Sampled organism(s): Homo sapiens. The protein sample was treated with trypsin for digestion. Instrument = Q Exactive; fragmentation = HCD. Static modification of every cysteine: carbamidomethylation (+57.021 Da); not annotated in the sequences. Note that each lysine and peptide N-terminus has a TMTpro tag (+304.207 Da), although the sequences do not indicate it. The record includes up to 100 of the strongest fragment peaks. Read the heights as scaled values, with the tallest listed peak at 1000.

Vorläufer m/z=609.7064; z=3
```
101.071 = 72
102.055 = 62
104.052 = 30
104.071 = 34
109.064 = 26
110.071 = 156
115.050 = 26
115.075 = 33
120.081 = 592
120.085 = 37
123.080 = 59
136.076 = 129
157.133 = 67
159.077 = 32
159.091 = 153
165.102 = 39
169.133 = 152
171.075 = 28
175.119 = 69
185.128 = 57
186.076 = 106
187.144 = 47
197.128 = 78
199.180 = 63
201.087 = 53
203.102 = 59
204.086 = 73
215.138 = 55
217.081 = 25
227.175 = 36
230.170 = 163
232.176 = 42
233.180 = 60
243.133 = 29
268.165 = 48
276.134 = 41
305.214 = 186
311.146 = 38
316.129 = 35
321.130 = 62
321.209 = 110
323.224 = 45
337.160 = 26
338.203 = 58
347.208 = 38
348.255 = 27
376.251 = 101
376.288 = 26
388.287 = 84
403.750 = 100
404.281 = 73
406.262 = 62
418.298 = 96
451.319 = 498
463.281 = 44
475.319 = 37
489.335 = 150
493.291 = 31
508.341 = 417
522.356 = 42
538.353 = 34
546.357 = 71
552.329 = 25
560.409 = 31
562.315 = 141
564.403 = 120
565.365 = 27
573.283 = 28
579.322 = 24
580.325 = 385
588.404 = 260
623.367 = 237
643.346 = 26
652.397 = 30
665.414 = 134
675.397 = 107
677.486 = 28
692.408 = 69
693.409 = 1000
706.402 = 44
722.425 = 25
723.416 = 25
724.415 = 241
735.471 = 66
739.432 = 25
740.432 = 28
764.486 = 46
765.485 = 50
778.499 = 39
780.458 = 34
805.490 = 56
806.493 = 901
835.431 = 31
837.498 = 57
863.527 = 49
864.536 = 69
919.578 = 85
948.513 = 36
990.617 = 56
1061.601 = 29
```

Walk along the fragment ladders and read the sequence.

The precursor at m/z 609.7064, charge 3+, has a neutral mass of 1826.097 Da.

y ladder as read from the C-terminus, with water plus a proton (19.018) as the base:
y1 451.319: +432.301 = K(+304.21)
y2 508.341: +57.022 = G
y3 623.367: +115.026 = D
y4 724.415: +101.048 = T
y5 837.498: +113.083 = L/I
Going from the last y ion to the whole peptide (MH+): 989.61 = an open gap

For the b series, read from the N-terminus and start from a proton (1.007):
b1 406.262: +405.255 = T with the terminal +304.21
b2 493.291: +87.029 = S
b3 580.325: +87.034 = S
b4 693.409: +113.084 = L/I
b5 806.493: +113.084 = L/I
b6 919.578: +113.085 = L/I
b7 990.617: +71.039 = A

Record: peptide TSSIIIALTDGK, matched; mass 1826.101 Da, calculated. Note that the steps do not separate L from I.

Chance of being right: 0.99
Assigned peaks:
m/z 693.41: b4
m/z 806.49: b5
m/z 451.32: y1
m/z 508.34: y2
m/z 580.33: b3
m/z 724.42: y4
m/z 623.37: y3
m/z 305.21: tag ion
m/z 562.32: b3-H2O
m/z 665.41: a4
m/z 675.40: b4-H2O
m/z 919.58: b6
m/z 197.13: int LT-H2O
m/z 157.13: int IA-CO
m/z 199.18: int II-CO
m/z 406.26: b1
m/z 837.50: y5
m/z 185.13: int IA
m/z 990.62: b7
m/z 215.14: int LT
m/z 187.14: int LT-CO
m/z 706.40: y4-H2O
m/z 778.50: a5
m/z 227.18: int II
m/z 493.29: b2
m/z 552.33: a3
m/z 217.08: int TD
Probably co-isolated: ALVFQPVAELK/3 at m/z 608.38, with b2 489.34, y2 564.40, b3 588.40, b4 735.47, y4 764.49, b5 863.53